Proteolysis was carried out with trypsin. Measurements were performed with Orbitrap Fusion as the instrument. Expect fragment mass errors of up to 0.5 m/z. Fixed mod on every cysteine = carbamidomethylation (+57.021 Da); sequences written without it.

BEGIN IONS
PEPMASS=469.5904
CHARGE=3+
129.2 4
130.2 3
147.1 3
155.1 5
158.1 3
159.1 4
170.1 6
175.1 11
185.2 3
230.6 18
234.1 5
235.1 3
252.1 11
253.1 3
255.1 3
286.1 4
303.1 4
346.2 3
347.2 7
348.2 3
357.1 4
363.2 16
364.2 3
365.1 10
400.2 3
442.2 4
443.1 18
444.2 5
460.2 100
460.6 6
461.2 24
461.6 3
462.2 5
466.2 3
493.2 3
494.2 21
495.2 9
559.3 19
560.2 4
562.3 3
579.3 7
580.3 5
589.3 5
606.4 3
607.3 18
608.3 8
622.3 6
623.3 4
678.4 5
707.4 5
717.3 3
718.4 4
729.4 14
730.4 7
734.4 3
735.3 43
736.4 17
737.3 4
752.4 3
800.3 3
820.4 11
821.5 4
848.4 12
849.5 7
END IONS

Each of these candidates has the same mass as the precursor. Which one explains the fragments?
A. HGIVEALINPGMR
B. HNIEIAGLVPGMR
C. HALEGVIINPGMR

Result: B, HNIEIAGLVPGMR. Series b and y, matched ions: 7 for A, 14 for B and 7 for C.

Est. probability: 99%
Annotated peaks:
- y4, 460.2
- b7, 735.3
- b4, 494.2
- y5, 559.3
- b5, 607.3
- y4-NH3, 443.1
- y4++, 230.6
- b7 M+1, 736.4
- y3, 363.2
- y7, 729.4
- b8, 848.4
- y1, 175.1
- b2, 252.1
- b3 or y7++, 365.1
- b4 M+1, 495.2
- b5 M+1, 608.3
- y7 M+1, 730.4
- b8 M+1, 849.5
- b3-H2O, 347.2
- b5-H2O, 589.3
- b6, 678.4
- y4-NH3 M+1, 444.2
- y4-H2O, 442.2
- y5 M+1, 560.2
- y3-NH3, 346.2
- y3 M+1, 364.2
- b7-H2O, 717.3
- y8, 800.3